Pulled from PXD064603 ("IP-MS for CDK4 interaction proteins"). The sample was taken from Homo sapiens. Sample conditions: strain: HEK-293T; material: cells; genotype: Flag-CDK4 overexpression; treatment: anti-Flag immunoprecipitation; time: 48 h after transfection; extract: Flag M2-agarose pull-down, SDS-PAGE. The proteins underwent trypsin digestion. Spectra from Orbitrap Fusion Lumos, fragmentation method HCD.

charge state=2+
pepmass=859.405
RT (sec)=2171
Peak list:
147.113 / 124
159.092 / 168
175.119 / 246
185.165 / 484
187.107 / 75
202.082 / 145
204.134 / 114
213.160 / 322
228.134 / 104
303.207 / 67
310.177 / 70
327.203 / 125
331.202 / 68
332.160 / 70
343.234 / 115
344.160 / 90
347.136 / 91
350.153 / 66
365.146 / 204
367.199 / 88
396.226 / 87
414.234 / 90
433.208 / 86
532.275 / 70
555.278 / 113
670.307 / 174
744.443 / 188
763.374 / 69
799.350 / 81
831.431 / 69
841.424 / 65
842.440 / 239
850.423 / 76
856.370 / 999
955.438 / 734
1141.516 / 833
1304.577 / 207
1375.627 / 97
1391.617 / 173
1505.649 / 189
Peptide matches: unidentified